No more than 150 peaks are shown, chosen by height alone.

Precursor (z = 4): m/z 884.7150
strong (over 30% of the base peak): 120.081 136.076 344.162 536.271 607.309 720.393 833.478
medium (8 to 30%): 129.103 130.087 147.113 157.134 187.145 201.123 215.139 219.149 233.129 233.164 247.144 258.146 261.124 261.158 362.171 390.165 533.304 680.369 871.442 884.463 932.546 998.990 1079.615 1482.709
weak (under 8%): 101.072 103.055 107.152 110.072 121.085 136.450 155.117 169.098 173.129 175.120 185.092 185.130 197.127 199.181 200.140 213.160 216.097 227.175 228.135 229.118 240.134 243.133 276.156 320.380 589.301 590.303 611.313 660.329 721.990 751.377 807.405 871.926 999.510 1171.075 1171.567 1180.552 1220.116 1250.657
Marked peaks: 101.072: Q immonium | 110.072: H immonium | 120.081: F immonium | 121.085: F immonium M+1 | 129.103: y1-H2O | 130.087: y1-NH3 | 136.076: Y immonium | 147.113: y1 | 157.134: int(AL-CO) | 169.098: int(PA) | 173.129: int(TV-CO) | 185.092: int(SP) | 185.130: int(AL) | 199.181: int(LL-CO) | 201.123: int(TV) | 213.160: int(VL) | 215.139: int(IE-CO) | 216.097: int(QS) | 219.149: int(VF-CO) | 227.175: int(LL) | 233.129: int(PY-CO) | 240.134: b2-H2O | 243.133: int(IE) | 247.144: int(VF) | 258.146: b2 | 261.124: int(PY) | 276.156: y2 | 344.162: int(PYT-H2O) | 362.171: int(PYT) | 390.165: int(PYE) | 536.271: y4 | 589.301: y5-H2O | 607.309: y5 | 660.329: b12-H2O 2+ | 720.393: y6 | 751.377: b6 | 833.478: y7 | 871.442: b15 2+ | 932.546: y8 | 1079.615: y9 | 1171.075: b21-NH3 2+ | 1220.116: b22-H2O 2+
Leading candidate: EKIEHNVSALESYIQSPAPYTVFVLLAPYEK - 0.90
Molecular formula: C165H251N37O49; Monoisotopic mass: 3534.8286 Da; Mass error: +0.6 ppm; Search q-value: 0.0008; Precursor neutral mass: 3534.831 Da

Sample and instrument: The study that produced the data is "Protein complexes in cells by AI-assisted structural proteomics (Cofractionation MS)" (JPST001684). The biological source of the sample is Bacillus subtilis subsp. subtilis str. 168. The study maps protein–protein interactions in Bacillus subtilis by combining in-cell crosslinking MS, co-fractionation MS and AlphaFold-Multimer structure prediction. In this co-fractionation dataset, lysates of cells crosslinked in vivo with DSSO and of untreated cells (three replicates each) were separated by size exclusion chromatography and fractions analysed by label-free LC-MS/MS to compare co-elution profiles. Sample details: strain: 168. Protein digestion was performed with trypsin. Instrument used: Q Exactive.